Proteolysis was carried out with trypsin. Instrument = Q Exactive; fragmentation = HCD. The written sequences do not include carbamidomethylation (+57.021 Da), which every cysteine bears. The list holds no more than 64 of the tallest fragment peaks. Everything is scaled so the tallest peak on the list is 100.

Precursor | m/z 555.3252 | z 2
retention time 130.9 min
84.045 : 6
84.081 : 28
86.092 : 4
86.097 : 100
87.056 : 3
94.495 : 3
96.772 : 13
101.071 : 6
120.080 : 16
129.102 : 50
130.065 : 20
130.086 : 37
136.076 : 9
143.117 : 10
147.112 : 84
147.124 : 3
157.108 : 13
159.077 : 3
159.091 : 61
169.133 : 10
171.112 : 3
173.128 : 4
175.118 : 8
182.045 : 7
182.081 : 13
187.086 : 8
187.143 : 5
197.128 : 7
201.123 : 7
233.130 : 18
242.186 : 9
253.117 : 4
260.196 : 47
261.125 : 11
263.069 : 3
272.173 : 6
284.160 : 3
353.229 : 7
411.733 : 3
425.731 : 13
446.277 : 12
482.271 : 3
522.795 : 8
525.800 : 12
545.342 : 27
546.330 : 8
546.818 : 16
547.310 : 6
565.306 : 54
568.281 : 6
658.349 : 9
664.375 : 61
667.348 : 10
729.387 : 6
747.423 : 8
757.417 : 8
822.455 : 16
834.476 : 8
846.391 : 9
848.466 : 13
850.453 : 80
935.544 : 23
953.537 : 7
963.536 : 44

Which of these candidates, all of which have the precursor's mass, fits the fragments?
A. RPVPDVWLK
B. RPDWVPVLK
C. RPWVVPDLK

A
For the b and y ions, the match counts are 13 for A, 7 for B and 7 for C.

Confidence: 99%
Fragment assignments:
imm L/I: 86.10
y(1): 147.11
b(7): 850.45
imm W: 159.09
b(6): 664.38
b(5): 565.31
y(1)-H2O: 129.10
y(2): 260.20
b(8): 963.54
y(1)-NH3: 130.09
imm K-NH3: 84.08
y(4): 545.34
a(8): 935.54
a(7): 822.46
b(7) 2+: 425.73
y(3): 446.28
int(PV-CO): 169.13
y(2)-H2O: 242.19
y(6): 757.42
b(3): 353.23
y(8): 953.54
int(PV): 197.13
b(8) 2+: 482.27